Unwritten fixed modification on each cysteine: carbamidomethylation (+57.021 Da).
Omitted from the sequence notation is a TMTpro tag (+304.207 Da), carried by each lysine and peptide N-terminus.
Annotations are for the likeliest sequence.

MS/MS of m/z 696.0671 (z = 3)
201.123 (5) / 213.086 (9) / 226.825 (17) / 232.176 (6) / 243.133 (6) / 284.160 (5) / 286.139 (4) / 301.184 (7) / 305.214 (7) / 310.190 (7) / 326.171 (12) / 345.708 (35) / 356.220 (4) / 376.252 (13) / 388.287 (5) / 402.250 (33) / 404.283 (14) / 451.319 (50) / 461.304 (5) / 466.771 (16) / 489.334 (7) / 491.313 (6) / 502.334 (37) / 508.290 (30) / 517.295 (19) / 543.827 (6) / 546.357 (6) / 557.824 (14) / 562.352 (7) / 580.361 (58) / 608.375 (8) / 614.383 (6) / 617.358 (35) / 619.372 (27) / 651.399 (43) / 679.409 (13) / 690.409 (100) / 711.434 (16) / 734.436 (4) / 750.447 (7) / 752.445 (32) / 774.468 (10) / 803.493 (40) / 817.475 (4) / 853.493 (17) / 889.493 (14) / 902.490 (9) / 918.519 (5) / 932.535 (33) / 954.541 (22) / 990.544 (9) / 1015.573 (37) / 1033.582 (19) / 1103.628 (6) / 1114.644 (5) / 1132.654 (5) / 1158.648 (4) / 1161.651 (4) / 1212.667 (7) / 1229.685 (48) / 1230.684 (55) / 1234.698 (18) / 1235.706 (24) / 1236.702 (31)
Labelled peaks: 451.319 = y1; 580.361 = y2; 651.399 = y3; 752.445 = y4; 853.493 = y5; 954.541 = y6; 404.283 = b1; 491.313 = b2; 619.372 = b3; 690.409 = b4; 803.493 = b5; 932.535 = b6; 1033.582 = b7; 1132.654 = b8; 562.352 = y2-H2O; 734.436 = y4-H2O; 1015.573 = b7-H2O; 1114.644 = b8-H2O; 201.123 = internal TV; 243.133 = internal LE; 305.214 = cleaved tag
Peptide: VSQALETVTTTAEK
Probability: 0.99
Alternative assignments: none
Mods: only the fixed ones | Calculated mass: 2085.1814 Da | Error: -0.9 ppm | Backbone bonds with an ion: 13 of 13 | Neutral mass: 2085.179 Da | Order not fixed by the main ion series: none
Another precursor seems to contribute: ALGIDDTLIR/2 at m/z 695.92, with 489.334 = b2; 502.334 = y4; 546.357 = b3; 617.358 = y5; 774.468 = b5; 889.493 = b6; 902.490 = y8; 990.544 = b7; 1103.628 = b8

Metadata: Digested with trypsin. The instrument was Orbitrap Fusion Lumos.